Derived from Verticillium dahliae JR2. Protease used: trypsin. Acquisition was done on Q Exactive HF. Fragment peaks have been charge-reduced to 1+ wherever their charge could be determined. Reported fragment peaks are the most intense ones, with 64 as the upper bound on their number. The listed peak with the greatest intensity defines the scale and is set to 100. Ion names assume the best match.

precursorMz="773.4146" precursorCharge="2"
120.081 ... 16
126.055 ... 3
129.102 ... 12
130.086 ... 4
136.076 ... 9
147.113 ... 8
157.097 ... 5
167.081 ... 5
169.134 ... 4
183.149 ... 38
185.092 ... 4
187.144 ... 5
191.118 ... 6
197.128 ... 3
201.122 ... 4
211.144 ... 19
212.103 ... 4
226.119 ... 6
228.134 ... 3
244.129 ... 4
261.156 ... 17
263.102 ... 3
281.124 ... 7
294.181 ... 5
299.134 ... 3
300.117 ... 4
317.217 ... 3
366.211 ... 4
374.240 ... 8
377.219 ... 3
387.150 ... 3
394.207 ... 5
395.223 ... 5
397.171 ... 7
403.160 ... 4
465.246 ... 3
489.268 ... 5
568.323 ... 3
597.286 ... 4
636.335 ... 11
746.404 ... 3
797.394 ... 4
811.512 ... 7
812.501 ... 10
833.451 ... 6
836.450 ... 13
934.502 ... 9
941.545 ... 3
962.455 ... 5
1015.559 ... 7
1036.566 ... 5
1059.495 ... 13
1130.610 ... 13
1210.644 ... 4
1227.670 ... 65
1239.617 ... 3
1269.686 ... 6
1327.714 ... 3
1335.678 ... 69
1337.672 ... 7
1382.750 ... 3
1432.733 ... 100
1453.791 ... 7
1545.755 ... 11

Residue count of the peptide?
14 residues.

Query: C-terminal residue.
K = lysine.

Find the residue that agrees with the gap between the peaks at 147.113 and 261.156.
A residue mass of 114.043, that of asparagine (N), matches the observed gap of 114.043.

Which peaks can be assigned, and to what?
y_1 +K 147.113, y_2 +N 261.156, y_3 +I 374.240, y_4 +D 489.268, y_5 +F 636.335, y_7 +SI 836.450, y_9 +SI 1036.566, y_12 +PSD 1335.678, y_13 +P 1432.733, b_2 +LP 211.144, b_6 597.286, y_1-H2O 129.102, y_1-NH3 130.086, y_2-NH3 244.129, b_4-H2O 377.219, a_2 183.149, internal PS-CO 157.097, internal PS-H2O 167.081, internal PS 185.092, internal SI 201.122, internal IN 228.134, internal FD 263.102, internal PSD 300.117, internal PSDS 387.150, internal PPSD 397.171, immonium F 120.081

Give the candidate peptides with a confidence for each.
1) LPPSDSISIFDINK (99%)

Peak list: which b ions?
b2 and b6.

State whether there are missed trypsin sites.
No, none.

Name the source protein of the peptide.
3-hydroxyisobutyrate dehydrogenase (BJF96_g8398, A0A2J8FI88), residues 50 to 63.